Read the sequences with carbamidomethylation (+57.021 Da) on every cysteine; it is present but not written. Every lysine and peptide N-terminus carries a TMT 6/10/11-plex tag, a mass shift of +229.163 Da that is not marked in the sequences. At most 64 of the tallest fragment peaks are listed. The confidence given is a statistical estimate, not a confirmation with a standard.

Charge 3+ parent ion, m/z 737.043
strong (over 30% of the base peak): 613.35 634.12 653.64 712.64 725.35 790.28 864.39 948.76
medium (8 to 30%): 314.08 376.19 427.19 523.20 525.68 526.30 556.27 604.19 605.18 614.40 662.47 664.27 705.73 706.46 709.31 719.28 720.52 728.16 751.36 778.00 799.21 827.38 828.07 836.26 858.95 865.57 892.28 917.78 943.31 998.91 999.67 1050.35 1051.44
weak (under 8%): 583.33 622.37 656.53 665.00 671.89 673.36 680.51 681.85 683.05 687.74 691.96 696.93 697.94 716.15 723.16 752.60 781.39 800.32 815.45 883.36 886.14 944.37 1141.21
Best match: FGAVFLWDTGSSVGEITGH (prob. 99%)
Chemical formula: C99[13C]4H150N23[15N]O30
Monoisotopic mass: 2208.1054 Da
Taxon: Mus musculus
Neutral mass: 2208.107 Da
Termini: one end was not made by the enzyme
Order taken from the database: F1-V4, S12-V13, G18-H19
Fragment ions:
314.08 → y3 +TGH
427.19 → y4 +I
556.27 → y5 +E
613.35 → y6 +G
799.21 → y8 +SV
886.14 → y9 +S
943.31 → y10 +G
523.20 → y11++ +T
673.36 → y13++ +WD
604.19 → b4
751.36 → b5 +F
864.39 → b6 +L
1050.35 → b7 +W
634.12 → b9++ +DT
662.47 → b10++ +G
705.73 → b11++ +S
827.38 → b14++ +SVG
892.28 → b15++ +E
948.76 → b16++ +I
998.91 → b17++ +T
781.39 → y8-H2O
664.27 → y13-H2O++
653.64 → b10-H2O++
696.93 → b11-H2O++
605.18 → b4 M+1
614.40 → y6 M+1
800.32 → y8 M+1
865.57 → b6 M+1
944.37 → y10 M+1
1051.44 → b7 M+1

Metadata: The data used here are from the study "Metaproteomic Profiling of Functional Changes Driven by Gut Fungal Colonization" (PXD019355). Biological source: Mus musculus. Experimental condition: material: jejunal tissue. For digestion, trypsin was used. Fragmentation: CID; instrument: Orbitrap Fusion Lumos. Fragment m/z values are accurate only to about 0.5.